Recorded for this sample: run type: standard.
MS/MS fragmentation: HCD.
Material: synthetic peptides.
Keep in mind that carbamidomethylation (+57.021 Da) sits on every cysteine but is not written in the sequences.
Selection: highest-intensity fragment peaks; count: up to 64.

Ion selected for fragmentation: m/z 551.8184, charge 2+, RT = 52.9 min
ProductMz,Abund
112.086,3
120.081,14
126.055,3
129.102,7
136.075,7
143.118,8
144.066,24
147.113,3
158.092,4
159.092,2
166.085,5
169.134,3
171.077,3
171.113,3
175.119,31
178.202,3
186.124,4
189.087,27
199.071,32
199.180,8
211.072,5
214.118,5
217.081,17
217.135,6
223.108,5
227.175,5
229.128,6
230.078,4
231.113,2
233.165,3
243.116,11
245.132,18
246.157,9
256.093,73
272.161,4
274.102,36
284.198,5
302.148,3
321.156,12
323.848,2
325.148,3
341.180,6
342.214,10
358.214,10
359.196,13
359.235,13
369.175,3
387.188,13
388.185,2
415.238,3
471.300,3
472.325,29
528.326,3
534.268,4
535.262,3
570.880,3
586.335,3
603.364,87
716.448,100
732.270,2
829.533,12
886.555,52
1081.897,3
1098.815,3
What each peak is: y6 716.448; y5 603.364; b3-H2O 256.093; y8 886.555; b3 274.102; b2-H2O 199.071; y1 175.119; y4 472.325; a2 189.087; int(IM) 245.132; b2 217.081; b4 387.188; y7 829.533; y3-NH3 342.214; int(LIM) 358.214; y2 246.157; int(GL-CO) 143.118; int(LI-CO) 199.180; int(IM-CO) 217.135; y2-NH3 229.128; int(GLI) 284.198; int(LI) 227.175; int(TGL) 272.161; y1-NH3 158.092; int(GL) 171.113; b4-H2O 369.175; y5-NH3 586.335; int(LIML) 471.300; int(GLIM) 415.238; R-NH3 immonium 112.086
Ranked matches:
1. DTGLIMLIAR (prob. 99%)
PTMs: none
Molecular formula: C48H87N13O14S
Mass error: +0.6 ppm
Intensity explained: 77%
Measured neutral mass: 1101.622 Da